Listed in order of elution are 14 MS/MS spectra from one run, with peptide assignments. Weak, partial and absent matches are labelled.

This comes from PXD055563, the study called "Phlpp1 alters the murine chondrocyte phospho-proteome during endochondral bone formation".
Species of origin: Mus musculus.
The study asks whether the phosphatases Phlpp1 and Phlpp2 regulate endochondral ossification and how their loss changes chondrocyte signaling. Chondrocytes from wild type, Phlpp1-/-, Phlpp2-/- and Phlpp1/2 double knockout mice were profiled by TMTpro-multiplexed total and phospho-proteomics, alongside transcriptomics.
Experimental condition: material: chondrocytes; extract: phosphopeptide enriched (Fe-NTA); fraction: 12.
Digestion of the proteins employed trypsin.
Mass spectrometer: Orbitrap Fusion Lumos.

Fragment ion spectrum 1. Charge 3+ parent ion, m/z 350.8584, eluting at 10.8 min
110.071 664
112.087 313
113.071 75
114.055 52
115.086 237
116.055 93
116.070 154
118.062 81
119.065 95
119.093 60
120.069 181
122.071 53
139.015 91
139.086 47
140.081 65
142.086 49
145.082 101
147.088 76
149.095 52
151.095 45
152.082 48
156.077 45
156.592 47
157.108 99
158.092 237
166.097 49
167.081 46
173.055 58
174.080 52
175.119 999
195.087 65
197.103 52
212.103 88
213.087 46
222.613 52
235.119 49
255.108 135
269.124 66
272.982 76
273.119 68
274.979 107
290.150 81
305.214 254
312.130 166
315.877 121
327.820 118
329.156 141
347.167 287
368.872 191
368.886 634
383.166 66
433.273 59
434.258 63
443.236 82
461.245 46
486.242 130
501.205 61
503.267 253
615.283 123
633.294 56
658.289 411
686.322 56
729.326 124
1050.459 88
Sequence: [TMTpro]-AGDRGDR
Confidence: confident
Identified fragments:
* 175.119 = y1+
* 347.167 = y3+
* 503.267 = y4+
* 433.273 = b2+
* 157.108 = y1-H2O+
* 158.092 = y1-NH3+
* 273.119 = y2-NH3+
* 329.156 = y3-H2O+
* 486.242 = y4-NH3+
* 658.289 = y6-NH3+
* 112.087 = Imm-R-NH3
* 305.214 = whole tag

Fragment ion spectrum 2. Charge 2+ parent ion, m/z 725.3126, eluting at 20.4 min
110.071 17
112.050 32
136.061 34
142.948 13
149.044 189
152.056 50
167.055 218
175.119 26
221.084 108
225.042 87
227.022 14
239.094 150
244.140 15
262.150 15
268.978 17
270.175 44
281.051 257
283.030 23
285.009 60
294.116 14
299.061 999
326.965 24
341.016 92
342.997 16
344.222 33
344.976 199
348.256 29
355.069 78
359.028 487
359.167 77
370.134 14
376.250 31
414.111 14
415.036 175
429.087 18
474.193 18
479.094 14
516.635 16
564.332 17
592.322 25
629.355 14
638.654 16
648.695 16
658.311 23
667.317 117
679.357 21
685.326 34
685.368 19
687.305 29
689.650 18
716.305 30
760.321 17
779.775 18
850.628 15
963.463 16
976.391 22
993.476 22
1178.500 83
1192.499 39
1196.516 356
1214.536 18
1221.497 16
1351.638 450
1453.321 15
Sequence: [TMTpro]-ASESAQDDS[Phospho]R
Confidence: fairly confident
Identified fragments:
* 175.119 = y1+
* 376.250 = b1+
* 592.322 = b3+
* 679.357 = b4+
* 993.476 = b7+
* 244.140 = y2-H3PO4+
* 359.167 = y3-H3PO4+
* 474.193 = y4-H3PO4+
* 760.321 = y7-H3PO4+
* 976.391 = y9-H3PO4+
* 348.256 = a1+
* 564.332 = a3+
* 716.305 = precursor-H2O++

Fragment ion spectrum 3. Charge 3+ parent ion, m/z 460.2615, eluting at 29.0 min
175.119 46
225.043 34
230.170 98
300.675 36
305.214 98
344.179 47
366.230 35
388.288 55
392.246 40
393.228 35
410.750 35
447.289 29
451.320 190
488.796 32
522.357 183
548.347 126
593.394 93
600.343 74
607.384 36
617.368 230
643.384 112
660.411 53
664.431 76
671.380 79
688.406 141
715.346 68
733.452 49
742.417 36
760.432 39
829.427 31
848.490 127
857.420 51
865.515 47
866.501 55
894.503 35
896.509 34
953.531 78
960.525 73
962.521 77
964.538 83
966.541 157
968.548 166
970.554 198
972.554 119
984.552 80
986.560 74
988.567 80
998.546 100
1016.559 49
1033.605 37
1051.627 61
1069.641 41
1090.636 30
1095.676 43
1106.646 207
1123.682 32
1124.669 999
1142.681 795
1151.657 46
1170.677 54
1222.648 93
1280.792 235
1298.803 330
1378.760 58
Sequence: [TMTpro]-SRS[Phospho]AAAK[TMTpro]
Confidence: confident
Identified fragments:
* 451.320 = y1+
* 522.357 = y2+
* 593.394 = y3+
* 664.431 = y4+
* 392.246 = b1+
* 548.347 = b2+
* 715.346 = b3+
* 857.420 = b5+
* 733.452 = y5-H3PO4+
* 617.368 = b3-H3PO4+
* 688.406 = b4-H3PO4+
* 829.427 = a5+
* 1378.760 = precursor+
* 305.214 = whole tag

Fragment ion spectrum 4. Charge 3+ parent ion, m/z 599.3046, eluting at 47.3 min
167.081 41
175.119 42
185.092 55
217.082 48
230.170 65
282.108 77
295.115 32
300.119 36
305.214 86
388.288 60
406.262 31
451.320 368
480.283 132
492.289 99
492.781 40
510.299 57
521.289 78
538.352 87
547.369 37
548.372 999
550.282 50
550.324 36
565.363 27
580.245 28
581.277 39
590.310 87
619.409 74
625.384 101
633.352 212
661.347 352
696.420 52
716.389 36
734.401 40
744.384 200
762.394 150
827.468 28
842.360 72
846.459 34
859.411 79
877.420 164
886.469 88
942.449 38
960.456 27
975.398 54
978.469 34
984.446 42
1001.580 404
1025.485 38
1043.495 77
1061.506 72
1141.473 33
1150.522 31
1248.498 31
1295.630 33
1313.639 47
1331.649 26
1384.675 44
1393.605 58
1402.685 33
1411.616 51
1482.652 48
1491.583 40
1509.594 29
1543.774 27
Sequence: [TMTpro]-TDS[Phospho]ATDTTAPK[TMTpro]
Confidence: fairly confident
Identified fragments:
* 451.320 = y1+
* 548.372 = y2+
* 619.409 = y3+
* 406.262 = b1+
* 521.289 = b2+
* 975.398 = b6+
* 590.310 = b3-H3PO4+
* 661.347 = b4-H3PO4+
* 762.394 = b5-H3PO4+
* 842.360 = b5-H2O+
* 877.420 = b6-H3PO4+
* 978.469 = b7-H3PO4+
* 217.082 = TD internal
* 305.214 = whole tag

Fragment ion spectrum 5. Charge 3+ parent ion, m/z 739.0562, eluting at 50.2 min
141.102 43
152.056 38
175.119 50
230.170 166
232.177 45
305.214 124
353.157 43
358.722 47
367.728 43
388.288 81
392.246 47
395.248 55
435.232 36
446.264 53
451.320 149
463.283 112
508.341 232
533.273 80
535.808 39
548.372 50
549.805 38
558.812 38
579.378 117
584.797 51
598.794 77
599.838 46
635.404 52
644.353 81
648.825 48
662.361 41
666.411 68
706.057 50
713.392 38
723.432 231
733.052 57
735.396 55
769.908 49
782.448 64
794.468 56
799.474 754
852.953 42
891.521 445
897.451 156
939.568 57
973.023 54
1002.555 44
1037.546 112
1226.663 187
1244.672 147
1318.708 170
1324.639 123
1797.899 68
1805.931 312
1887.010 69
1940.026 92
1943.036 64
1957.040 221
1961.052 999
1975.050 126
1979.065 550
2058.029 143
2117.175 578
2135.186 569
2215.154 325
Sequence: [TMTpro]-SAPRT[Phospho]PAMQPAGSAGK[TMTpro]
Confidence: confident
Identified fragments:
* 451.320 = y1+
* 508.341 = y2+
* 579.378 = y3+
* 666.411 = y4+
* 723.432 = y5+
* 794.468 = y6+
* 891.521 = y7+
* 446.264 = y7++
* 1318.708 = y11+
* 392.246 = b1+
* 463.283 = b2+
* 358.722 = b4++
* 897.451 = b5+
* 533.273 = b7++
* 598.794 = b8++
* 1324.639 = b9+
* 1002.555 = y8-NH3+
* 799.474 = b5-H3PO4+
* 549.805 = b8-H3PO4++
* 1226.663 = b9-H3PO4+
* 662.361 = b10-H3PO4++
* 769.908 = b13-H3PO4++
* 733.052 = precursor-H2O+++
* 2215.154 = precursor+
* 305.214 = whole tag

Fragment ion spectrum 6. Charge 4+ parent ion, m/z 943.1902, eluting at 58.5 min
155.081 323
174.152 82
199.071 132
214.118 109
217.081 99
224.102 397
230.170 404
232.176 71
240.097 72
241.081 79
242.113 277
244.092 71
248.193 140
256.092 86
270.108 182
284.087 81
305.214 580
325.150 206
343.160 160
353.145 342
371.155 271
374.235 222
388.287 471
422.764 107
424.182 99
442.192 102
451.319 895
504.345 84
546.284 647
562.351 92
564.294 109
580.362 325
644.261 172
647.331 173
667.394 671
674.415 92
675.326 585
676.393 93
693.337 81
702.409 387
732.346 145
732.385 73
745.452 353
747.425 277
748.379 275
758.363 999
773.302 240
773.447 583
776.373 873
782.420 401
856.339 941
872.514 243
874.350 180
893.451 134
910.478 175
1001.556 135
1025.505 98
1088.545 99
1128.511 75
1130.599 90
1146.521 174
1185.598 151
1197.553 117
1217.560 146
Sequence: [TMTpro]-S[Phospho]GDETPGSEAPGDK[TMTpro]AVEEQGDDQDSEK[TMTpro]
Confidence: fairly confident
Identified fragments:
* 451.319 = y1+
* 580.362 = y2+
* 667.394 = y3+
* 782.420 = y4+
* 910.478 = y5+
* 1025.505 = y6+
* 1197.553 = y8+
* 644.261 = b3+
* 773.302 = b4+
* 874.350 = b5+
* 562.351 = y2-H2O+
* 893.451 = y5-NH3+
* 546.284 = b3-H3PO4+
* 675.326 = b4-H3PO4+
* 776.373 = b5-H3PO4+
* 856.339 = b5-H2O+
* 1146.521 = b9-H3PO4+
* 1217.560 = b10-H3PO4+
* 155.081 = PG internal
* 199.071 = SE-H2O internal
* 217.081 = SE internal
* 224.102 = PGS-H2O internal
* 242.113 = PGS internal
* 244.092 = DQ internal
* 270.108 = PGD internal
* 343.160 = TPGS internal
* 371.155 = PGSE internal
* 442.192 = PGSEA internal
* 504.345 = K[TMTpro]A internal
* 676.393 = GDK[TMTpro]A internal
* 702.409 = PGDK[TMTpro] internal
* 773.447 = PGDK[TMTpro]A internal
* 872.514 = PGDK[TMTpro]AV internal
* 305.214 = whole tag

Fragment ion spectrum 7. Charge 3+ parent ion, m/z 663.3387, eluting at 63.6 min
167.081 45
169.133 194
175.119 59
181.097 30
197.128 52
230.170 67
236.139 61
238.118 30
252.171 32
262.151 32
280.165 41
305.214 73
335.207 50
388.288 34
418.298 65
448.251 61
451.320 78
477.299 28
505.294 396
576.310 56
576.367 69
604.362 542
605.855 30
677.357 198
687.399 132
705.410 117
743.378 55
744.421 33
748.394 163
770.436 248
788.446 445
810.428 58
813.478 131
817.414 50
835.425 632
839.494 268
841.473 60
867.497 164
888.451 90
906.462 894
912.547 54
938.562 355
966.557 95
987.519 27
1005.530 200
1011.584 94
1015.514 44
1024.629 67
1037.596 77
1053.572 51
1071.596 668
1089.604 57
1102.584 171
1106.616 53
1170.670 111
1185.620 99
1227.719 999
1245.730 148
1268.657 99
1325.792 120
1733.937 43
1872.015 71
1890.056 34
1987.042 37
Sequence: [TMTpro]-EAVTT[Phospho]PVASATQSVSR
Confidence: confident
Identified fragments:
* 175.119 = y1+
* 262.151 = y2+
* 448.251 = y4+
* 576.310 = y5+
* 677.357 = y6+
* 748.394 = y7+
* 835.425 = y8+
* 906.462 = y9+
* 1005.530 = y10+
* 1102.584 = y11+
* 505.294 = b2+
* 604.362 = b3+
* 705.410 = b4+
* 817.414 = y8-H2O+
* 888.451 = y9-H2O+
* 987.519 = y10-H2O+
* 1185.620 = y12-H3PO4+
* 687.399 = b4-H2O+
* 788.446 = b5-H3PO4+
* 477.299 = a2+
* 576.367 = a3+
* 169.133 = PV-CO internal
* 197.128 = PV internal
* 305.214 = whole tag

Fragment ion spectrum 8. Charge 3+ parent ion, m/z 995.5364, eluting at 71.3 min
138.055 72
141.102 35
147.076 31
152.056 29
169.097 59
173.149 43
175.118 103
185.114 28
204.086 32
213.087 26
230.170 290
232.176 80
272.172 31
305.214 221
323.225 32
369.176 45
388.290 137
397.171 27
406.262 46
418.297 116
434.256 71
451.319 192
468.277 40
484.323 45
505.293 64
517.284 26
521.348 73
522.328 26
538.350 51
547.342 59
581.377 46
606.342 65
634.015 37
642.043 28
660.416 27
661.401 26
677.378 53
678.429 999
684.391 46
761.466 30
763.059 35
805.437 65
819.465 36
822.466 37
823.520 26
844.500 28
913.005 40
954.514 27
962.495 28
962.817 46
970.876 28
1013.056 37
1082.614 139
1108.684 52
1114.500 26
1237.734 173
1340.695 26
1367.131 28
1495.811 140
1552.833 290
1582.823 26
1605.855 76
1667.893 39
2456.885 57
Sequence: [TMTpro]-EATAQK[TMTpro]PTASSGSTVTT[Phospho]PPPLVR
Confidence: leaning
Not ruled out: [TMTpro]-EATAQK[TMTpro]PTASSGST[Phospho]VTTPPPLVR (doubtful); [TMTpro]-EATAQK[TMTpro]PTASSGSTVT[Phospho]TPPPLVR (doubtful)
Identified fragments for the leading candidate:
* 175.118 = y1+
* 484.323 = y4+
* 581.377 = y5+
* 678.429 = y6+
* 434.256 = b1+
* 505.293 = b2+
* 606.342 = b3+
* 677.378 = b4+
* 805.437 = b5+
* 1237.734 = b6+
* 913.005 = b13++
* 1013.056 = b15++
* 661.401 = y6-NH3+
* 761.466 = y7-H3PO4+
* 1552.833 = y16-H3PO4+
* 954.514 = b14-H2O++
* 406.262 = a1+
* 305.214 = whole tag

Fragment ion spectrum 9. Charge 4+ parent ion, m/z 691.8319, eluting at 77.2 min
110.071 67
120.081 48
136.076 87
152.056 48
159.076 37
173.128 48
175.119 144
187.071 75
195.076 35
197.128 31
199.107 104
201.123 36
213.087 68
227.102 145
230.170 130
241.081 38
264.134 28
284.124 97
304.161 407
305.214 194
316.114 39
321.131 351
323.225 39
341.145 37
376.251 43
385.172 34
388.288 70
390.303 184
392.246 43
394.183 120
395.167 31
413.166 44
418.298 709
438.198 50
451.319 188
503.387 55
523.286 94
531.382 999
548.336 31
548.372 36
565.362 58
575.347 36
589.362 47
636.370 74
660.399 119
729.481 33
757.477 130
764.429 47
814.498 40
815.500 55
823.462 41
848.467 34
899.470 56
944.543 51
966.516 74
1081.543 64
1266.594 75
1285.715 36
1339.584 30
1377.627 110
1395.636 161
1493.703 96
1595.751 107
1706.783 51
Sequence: [TMTpro]-LLPEGEETVES[Phospho]DDDK[TMTpro]DER
Confidence: fairly confident
Not ruled out: [TMTpro]-LLPEGEET[Phospho]VESDDDK[TMTpro]DER (doubtful)
Identified fragments for the leading candidate:
* 175.119 = y1+
* 304.161 = y2+
* 966.516 = y5+
* 1081.543 = y6+
* 418.298 = b1+
* 531.382 = b2+
* 757.477 = b4+
* 814.498 = b5+
* 1493.703 = y10-H3PO4+
* 390.303 = a1+
* 503.387 = a2+
* 729.481 = a4+
* 159.076 = EG-CO internal
* 173.128 = TV-CO internal
* 187.071 = EG internal
* 199.107 = PE-CO internal
* 201.123 = TV internal
* 227.102 = PE internal
* 284.124 = PEG internal
* 316.114 = EGE internal
* 413.166 = PEGE internal
* 548.336 = DK[TMTpro] internal
* 305.214 = whole tag

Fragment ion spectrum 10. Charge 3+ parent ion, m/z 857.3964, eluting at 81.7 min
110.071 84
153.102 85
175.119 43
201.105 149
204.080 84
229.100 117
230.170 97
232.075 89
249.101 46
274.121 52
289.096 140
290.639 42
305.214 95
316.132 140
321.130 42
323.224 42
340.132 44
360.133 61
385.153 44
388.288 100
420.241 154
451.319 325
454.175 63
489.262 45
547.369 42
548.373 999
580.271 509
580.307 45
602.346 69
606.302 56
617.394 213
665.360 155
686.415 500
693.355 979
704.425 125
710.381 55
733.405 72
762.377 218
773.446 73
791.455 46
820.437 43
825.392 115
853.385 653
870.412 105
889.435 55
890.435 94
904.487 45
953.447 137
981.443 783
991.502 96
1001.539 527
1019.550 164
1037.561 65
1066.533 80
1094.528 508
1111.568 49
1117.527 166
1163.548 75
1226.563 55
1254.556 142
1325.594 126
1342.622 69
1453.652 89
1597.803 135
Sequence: [TMTpro]-DC[Carbamidomethyl]LC[Carbamidomethyl]QLC[Carbamidomethyl]AQPMSSS[Phospho]PK[TMTpro]
Confidence: fairly confident
Identified fragments:
* 451.319 = y1+
* 548.373 = y2+
* 889.435 = y5+
* 1117.527 = y7+
* 420.241 = b1+
* 580.271 = b2+
* 693.355 = b3+
* 853.385 = b4+
* 981.443 = b5+
* 1094.528 = b6+
* 1254.556 = b7+
* 1325.594 = b8+
* 1453.652 = b9+
* 617.394 = y3-H3PO4+
* 704.425 = y4-H3PO4+
* 791.455 = y5-H3PO4+
* 1019.550 = y7-H3PO4+
* 890.435 = y13-H3PO4++
* 665.360 = a3+
* 825.392 = a4+
* 953.447 = a5+
* 1066.533 = a6+
* 1226.563 = a7+
* 201.105 = PM-CO internal
* 204.080 = C[Carbamidomethyl]A-CO internal
* 229.100 = PM internal
* 232.075 = C[Carbamidomethyl]A internal
* 274.121 = C[Carbamidomethyl]L internal
* 289.096 = C[Carbamidomethyl]Q internal
* 316.132 = PMS internal
* 360.133 = C[Carbamidomethyl]AQ internal
* 305.214 = whole tag

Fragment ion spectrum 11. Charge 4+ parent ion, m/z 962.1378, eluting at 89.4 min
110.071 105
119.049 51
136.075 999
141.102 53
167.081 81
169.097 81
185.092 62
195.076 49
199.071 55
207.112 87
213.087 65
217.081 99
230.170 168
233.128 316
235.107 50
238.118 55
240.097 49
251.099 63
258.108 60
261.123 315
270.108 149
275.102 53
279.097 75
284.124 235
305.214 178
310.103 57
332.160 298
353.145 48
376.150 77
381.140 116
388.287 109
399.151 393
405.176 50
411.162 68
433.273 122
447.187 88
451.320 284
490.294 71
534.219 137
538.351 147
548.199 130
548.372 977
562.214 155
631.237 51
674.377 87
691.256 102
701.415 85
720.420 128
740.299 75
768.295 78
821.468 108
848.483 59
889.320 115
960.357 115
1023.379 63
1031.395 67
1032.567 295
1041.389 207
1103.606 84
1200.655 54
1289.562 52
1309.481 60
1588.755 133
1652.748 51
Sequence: [Acetyl]-SYPADDYESEAAYDPY[Phospho]AYPGDYDM[Oxidation]HTGDPK[TMTpro]
Confidence: doubtful
Not ruled out: [Acetyl]-SYPADDYESEAAYDPYAY[Phospho]PGDYDM[Oxidation]HTGDPK[TMTpro] (doubtful); [Acetyl]-SYPADDYES[Phospho]EAAYDPYAYPGDYDM[Oxidation]HTGDPK[TMTpro] (doubtful); [Acetyl]-SYPADDYESEAAY[Phospho]DPYAYPGDYDM[Oxidation]HTGDPK[TMTpro] (doubtful)
Identified fragments for the leading candidate:
* 451.320 = y1+
* 548.372 = y2+
* 720.420 = y4+
* 821.468 = y5+
* 1652.748 = y12+
* 691.256 = b6+
* 1588.755 = y12-CH4SO+
* 275.102 = b2-H2O+
* 270.108 = PGD internal
* 284.124 = PAD internal
* 332.160 = YPA internal
* 376.150 = YDP internal
* 399.151 = PADD internal
* 411.162 = HTGD internal
* 447.187 = YPAD internal
* 548.199 = PGDYD internal
* 562.214 = PADDY internal
* 110.071 = Imm-H
* 136.075 = Imm-Y
* 305.214 = whole tag

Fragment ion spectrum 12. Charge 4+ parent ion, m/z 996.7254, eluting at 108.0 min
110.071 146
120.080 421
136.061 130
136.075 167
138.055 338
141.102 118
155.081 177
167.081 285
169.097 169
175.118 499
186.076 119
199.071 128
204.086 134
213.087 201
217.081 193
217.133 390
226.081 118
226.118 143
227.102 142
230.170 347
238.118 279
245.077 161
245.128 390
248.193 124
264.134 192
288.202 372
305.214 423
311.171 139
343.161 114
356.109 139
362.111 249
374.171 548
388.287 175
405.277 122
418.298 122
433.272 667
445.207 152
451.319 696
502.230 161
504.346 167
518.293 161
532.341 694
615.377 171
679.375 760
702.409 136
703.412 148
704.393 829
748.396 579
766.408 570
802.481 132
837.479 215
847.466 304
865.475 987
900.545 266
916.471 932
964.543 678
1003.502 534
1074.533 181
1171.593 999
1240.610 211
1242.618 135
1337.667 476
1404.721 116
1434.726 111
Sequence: [TMTpro]-QVM[Oxidation]SVVQDEESGLPFEAGVEPPS[Phospho]PASPDSVTELR
Confidence: confident
Identified fragments:
* 175.118 = y1+
* 288.202 = y2+
* 518.293 = y4+
* 704.393 = y6+
* 916.471 = y8+
* 1003.502 = y9+
* 1074.533 = y10+
* 1171.593 = y11+
* 433.272 = b1+
* 532.341 = b2+
* 679.375 = b3+
* 766.408 = b4+
* 865.475 = b5+
* 964.543 = b6+
* 1240.610 = y12-H3PO4+
* 1337.667 = y13-H3PO4+
* 1434.726 = y14-H3PO4+
* 615.377 = b3-CH4SO+
* 702.409 = b4-CH4SO+
* 748.396 = b4-H2O+
* 847.466 = b5-H2O+
* 900.545 = b6-CH4SO+
* 405.277 = a1+
* 504.346 = a2+
* 837.479 = a5+
* 141.102 = PA-CO internal
* 169.097 = PA internal
* 199.071 = ES-H2O internal
* 213.087 = PD internal
* 217.081 = ES internal
* 217.133 = PF-CO internal
* 227.102 = EP internal
* 245.077 = DE internal
* 245.128 = PF internal
* 343.161 = VQD internal
* 362.111 = PPS[Phospho] internal
* 374.171 = PFE internal
* 445.207 = PFEA internal
* 502.230 = PFEAG internal
* 120.080 = Imm-F
* 305.214 = whole tag

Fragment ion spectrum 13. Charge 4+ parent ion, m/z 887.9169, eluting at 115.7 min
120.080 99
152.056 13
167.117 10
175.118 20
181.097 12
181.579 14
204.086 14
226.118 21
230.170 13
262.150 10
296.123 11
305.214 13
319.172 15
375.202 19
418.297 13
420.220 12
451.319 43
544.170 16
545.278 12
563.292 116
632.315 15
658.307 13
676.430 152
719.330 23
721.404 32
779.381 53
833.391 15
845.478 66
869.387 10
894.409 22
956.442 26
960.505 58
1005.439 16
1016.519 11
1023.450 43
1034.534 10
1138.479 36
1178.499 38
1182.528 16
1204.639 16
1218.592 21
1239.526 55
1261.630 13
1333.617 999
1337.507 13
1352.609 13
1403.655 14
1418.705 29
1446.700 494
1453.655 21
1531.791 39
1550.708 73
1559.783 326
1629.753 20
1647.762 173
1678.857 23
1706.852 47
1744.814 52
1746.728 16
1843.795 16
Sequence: [TMTpro]-RTPADDEEDILFPPPTLTDEDFS[Phospho]PFGSR
Confidence: confident
Identified fragments:
* 175.118 = y1+
* 262.150 = y2+
* 319.172 = y3+
* 563.292 = y5+
* 1337.507 = y11+
* 845.478 = b5+
* 960.505 = b6+
* 545.278 = b7++
* 1218.592 = b8+
* 1333.617 = b9+
* 1446.700 = b10+
* 1559.783 = b11+
* 1706.852 = b12+
* 632.315 = y6-H3PO4+
* 779.381 = y7-H3PO4+
* 894.409 = y8-H3PO4+
* 1023.450 = y9-H3PO4+
* 1138.479 = y10-H3PO4+
* 1239.526 = y11-H3PO4+
* 1453.655 = y13-H3PO4+
* 1550.708 = y14-H3PO4+
* 1647.762 = y15-H3PO4+
* 1744.814 = y16-H3PO4+
* 658.307 = b9-H2O++
* 1418.705 = a10+
* 1531.791 = a11+
* 1678.857 = a12+
* 120.080 = Imm-F
* 305.214 = whole tag

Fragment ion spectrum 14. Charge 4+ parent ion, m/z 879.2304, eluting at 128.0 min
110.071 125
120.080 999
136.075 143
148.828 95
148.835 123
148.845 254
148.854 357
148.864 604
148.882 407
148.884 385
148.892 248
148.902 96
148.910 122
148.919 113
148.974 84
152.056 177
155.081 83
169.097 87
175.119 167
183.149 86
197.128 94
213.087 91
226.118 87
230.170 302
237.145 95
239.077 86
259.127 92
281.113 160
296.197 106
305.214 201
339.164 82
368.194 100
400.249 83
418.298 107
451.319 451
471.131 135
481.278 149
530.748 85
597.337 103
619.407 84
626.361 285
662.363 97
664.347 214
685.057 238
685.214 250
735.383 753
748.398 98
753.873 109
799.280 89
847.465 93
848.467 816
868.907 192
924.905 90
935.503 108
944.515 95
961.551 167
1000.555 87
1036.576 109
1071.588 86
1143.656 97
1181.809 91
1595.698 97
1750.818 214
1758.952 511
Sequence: [TMTpro]-TEEAILISLAALQPGLTQVGSRPAS[Phospho]PLSGPR
Confidence: leaning
Not ruled out: [TMTpro]-TEEAILISLAALQPGLTQVGS[Phospho]RPASPLSGPR (doubtful); [TMTpro]-TEEAILISLAALQPGLT[Phospho]QVGSRPASPLSGPR (doubtful)
Identified fragments for the leading candidate:
* 175.119 = y1+
* 626.361 = y6+
* 664.347 = b3+
* 735.383 = b4+
* 848.467 = b5+
* 961.551 = b6+
* 1758.952 = y18-H3PO4+
* 1000.555 = y20-H3PO4++
* 1071.588 = y22-H3PO4++
* 1143.656 = b8-H2O+
* 305.214 = whole tag